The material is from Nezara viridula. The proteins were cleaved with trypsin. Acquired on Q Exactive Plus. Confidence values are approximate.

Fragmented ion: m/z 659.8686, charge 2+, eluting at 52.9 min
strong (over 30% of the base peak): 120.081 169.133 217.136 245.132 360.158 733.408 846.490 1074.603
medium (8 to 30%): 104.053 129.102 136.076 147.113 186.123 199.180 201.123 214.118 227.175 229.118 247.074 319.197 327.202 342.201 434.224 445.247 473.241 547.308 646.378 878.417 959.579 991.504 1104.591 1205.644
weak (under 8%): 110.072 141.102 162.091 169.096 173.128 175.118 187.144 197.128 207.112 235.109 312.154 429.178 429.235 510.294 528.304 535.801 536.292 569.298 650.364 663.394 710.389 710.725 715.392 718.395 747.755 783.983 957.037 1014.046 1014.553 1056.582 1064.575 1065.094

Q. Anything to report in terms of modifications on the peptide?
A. No, there is none to report.

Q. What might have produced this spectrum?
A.
1. IMDLISVLDTAK, secure

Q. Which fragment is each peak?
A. 147.113 is y1, 319.197 is y3, 434.224 is y4, 547.308 is y5, 646.378 is y6, 733.408 is y7, 846.490 is y8, 959.579 is y9, 1074.603 is y10, 1205.644 is y11, 245.132 is b2, 360.158 is b3, 473.241 is b4, 129.102 is y1-18, 201.123 is y2-17, 715.392 is y7-18, 1056.582 is y10-18, 217.136 is a2, 445.247 is a4, 199.180 is internal LI-28, 227.175 is internal LI, 229.118 is internal DL, 247.074 is internal MD, 342.201 is internal DLI, 429.235 is internal DLIS, 104.053 is imm M

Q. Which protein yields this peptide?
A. Nuclear pore complex protein Nup205 (NEZAVI_LOCUS5634, A0A9P0EHB6), residues 175 to 186.

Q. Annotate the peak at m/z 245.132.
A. Peak at m/z 245.132, assigned b2: the first 2 residues (IM), charge 1+.